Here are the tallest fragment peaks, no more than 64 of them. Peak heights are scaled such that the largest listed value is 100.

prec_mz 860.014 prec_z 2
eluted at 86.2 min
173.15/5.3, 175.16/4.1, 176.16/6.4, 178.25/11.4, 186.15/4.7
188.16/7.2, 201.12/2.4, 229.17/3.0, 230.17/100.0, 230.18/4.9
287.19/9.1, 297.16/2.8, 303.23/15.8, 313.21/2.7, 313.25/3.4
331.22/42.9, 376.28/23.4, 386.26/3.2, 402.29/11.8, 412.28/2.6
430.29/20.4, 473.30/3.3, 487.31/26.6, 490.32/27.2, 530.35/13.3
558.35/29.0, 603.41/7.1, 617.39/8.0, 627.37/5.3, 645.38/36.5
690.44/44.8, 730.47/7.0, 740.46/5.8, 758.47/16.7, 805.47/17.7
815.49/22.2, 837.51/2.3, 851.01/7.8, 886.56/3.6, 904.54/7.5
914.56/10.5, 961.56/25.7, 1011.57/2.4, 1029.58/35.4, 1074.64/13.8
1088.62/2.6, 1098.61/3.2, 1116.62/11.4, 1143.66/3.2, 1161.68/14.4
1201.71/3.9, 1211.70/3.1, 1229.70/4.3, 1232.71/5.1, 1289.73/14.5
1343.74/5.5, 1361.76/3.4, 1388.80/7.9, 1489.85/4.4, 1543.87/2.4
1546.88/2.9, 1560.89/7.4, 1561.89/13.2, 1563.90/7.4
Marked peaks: y1 (376.28), y2 (490.32), y3 (603.41), y4 (690.44), y5 (805.47), y6 (904.54), y7 (961.56), y8 (1074.64), y9 (1161.68), y10 (1232.71), y11 (1289.73), y12 (1388.80), b1 (331.22), b2 (430.29), b3 (487.31), b4 (558.35), b5 (645.38), b6 (758.47), b7 (815.49), b8 (914.56), b9 (1029.58), b10 (1116.62), b11 (1229.70), b12 (1343.74), y2-NH3 (473.30), y9-H2O (1143.66), b2-H2O (412.28), b5-H2O (627.37), b6-H2O (740.46), b9-H2O (1011.57), b10-H2O (1098.61), b11-H2O (1211.70), a1 (303.23), a2 (402.29), a4 (530.35), a5 (617.39), a6 (730.47), a8 (886.56), a10 (1088.62), a11 (1201.71), parent-H2O²⁺ (851.01), internal-SL (201.12), cleaved tag (230.17)
Proposed peptide: [TMT6plex]-TVGASLGVDSLNK[TMT6plex]
Est. probability: 99%
Elemental formula: C69[13C]8H133N17[15N]2O24 | Theoretical neutral mass: 1717.9980 Da | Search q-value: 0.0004 | Precursor neutral mass: 1718.013 Da | Order taken from the database: none

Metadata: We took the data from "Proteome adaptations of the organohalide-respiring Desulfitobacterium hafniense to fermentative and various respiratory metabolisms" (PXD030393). The sample originates from Desulfitobacterium hafniense DCB-2. Conditions of this sample: strain: DCB-2; material: cells; extract: OFF-Gel peptide fraction; fraction: 04. The digestion used trypsin. MS2 spectra: HCD, acquired on Orbitrap Fusion Lumos.